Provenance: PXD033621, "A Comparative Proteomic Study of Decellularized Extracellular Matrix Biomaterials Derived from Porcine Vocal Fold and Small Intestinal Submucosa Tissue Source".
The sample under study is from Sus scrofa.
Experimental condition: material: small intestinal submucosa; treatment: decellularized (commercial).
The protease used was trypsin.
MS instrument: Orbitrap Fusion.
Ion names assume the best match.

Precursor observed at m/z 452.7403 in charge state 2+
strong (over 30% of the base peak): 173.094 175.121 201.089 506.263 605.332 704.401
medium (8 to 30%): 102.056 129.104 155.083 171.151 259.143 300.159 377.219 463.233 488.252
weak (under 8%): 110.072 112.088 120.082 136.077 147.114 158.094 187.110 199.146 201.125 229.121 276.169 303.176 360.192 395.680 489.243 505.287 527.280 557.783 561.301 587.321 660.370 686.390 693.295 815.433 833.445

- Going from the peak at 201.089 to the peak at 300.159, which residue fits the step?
  Here the gap is 99.070, a match for valine (V) with its residue mass of 99.068.

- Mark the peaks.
  102.056 immonium E, 112.088 immonium R-17, 158.094 y1-17, 171.151 int. VV-28, 173.094 a2, 175.121 y1, 199.146 int. VV, 201.089 b2, 201.125 int. EV-28, 229.121 int. EV, 259.143 y2-17, 276.169 y2, 300.159 b3, 360.192 y3-17, 377.219 y3, 488.252 y4-18, 506.263 y4, 587.321 y5-18, 605.332 y5, 686.390 y6-18, 704.401 y6, 815.433 y7-18, 833.445 y7

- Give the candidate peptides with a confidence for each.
  #1 AEVVETTR, probability 99%

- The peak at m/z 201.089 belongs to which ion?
  m/z 201.089 = b2; the first 2 residues (AE), charge 1+.

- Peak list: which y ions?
  y1, y2, y3, y4, y5, y6 and y7.